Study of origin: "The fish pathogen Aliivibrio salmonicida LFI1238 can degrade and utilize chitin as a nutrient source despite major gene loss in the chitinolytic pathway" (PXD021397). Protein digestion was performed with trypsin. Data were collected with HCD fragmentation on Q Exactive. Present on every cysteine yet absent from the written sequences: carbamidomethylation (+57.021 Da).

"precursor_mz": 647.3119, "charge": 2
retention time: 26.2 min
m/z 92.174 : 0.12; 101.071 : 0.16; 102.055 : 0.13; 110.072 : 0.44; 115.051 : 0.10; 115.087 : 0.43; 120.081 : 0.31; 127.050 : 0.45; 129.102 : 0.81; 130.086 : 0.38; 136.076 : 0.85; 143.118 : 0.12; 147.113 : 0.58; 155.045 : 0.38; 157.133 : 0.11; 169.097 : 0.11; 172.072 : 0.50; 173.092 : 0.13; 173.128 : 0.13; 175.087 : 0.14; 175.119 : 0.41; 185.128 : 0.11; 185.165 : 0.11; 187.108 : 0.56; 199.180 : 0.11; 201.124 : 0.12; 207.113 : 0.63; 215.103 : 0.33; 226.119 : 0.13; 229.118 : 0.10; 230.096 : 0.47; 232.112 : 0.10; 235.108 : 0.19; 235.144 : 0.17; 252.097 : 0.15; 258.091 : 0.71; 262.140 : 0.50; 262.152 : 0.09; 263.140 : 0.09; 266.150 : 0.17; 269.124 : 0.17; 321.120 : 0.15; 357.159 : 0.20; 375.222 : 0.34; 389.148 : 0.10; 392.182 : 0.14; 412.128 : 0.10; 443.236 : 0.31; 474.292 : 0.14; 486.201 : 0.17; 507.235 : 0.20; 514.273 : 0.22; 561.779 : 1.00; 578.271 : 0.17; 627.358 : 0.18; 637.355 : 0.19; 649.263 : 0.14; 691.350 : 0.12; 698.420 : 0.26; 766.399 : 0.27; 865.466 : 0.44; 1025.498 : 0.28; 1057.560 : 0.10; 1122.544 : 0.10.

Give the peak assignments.
147.113: y_1 +K
262.140: y_2 +D
375.222: y_3 +L
474.292: y_4 +V
637.355: y_5 +Y
766.399: y_6 +E
865.466: y_7 +V
1025.498: y_8 +C
1122.544: y_9 +P
561.779: y_9 2+
172.072: b_2 +GN
269.124: b_3 +P
129.102: y_1-H2O
130.086: y_1-NH3
155.045: b_2-NH3
252.097: b_3-NH3
412.128: b_4-NH3
357.159: internal PCV
389.148: internal CVE
392.182: internal VEY
486.201: internal PCVE
649.263: internal PCVEY
102.055: immonium E
136.076: immonium Y

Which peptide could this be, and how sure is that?
#1 GNPCVEYVLDK | 99%

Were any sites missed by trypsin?
Missed sites: 0.